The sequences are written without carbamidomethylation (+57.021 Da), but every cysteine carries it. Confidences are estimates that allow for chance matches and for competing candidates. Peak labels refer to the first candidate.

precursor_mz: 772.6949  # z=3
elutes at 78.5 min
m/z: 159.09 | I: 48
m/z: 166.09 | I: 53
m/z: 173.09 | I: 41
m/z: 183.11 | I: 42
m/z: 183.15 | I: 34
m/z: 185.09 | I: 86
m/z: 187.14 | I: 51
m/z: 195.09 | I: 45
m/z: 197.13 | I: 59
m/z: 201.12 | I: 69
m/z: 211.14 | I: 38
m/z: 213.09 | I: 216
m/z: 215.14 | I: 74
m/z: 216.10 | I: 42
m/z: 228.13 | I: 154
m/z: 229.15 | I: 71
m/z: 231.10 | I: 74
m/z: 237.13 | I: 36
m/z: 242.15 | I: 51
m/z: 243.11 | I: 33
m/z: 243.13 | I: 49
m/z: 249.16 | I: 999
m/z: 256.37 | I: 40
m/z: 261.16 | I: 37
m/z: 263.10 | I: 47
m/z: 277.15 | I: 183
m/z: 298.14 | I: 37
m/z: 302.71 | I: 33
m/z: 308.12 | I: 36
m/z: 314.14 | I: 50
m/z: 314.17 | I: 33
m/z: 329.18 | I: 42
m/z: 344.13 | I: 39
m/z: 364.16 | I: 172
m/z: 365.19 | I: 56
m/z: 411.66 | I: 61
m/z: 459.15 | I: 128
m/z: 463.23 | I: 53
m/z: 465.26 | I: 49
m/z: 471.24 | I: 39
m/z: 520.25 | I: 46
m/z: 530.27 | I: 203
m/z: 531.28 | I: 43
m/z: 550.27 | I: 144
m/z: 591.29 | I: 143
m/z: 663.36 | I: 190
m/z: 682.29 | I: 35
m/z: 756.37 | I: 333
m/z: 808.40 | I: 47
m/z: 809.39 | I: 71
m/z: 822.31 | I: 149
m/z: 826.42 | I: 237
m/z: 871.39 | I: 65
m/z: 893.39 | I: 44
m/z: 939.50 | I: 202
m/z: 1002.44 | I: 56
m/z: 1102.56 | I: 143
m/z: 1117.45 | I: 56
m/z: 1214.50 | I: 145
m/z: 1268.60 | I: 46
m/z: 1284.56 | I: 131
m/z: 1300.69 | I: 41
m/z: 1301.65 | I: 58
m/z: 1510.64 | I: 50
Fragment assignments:
166.09	y1
185.09	int PD-CO
195.09	int GH
213.09	int PD
228.13	int NL
237.13	int HV
249.16	a2
277.15	b2
344.13	int PDM
364.16	int PEH
365.19	int LGHG
459.15	int PDMD
463.23	int PEHV
471.24	int HGLY
520.25	int PEHVG
530.27	y5
591.29	int PEHVGA
756.37	y7
808.40	b8-H2O
809.39	b8-NH3
826.42	b8
871.39	y8
939.50	b9
1002.44	y9
1102.56	b10
1117.45	y10
1214.50	y11
Top hit: YIANLGHGLYPDMDPEHVGAF (99%)
Modified residues: none | Chemical formula: C106H150N26O31S | Share of listed intensity explained: 65% | Organism: Homo sapiens | Precursor neutral mass: 2315.063 Da | Order not shown by the fragments: Y1-I2, A3-G8, P15-E16, H17-A20

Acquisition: organism=Homo sapiens. Precursors were fragmented using HCD.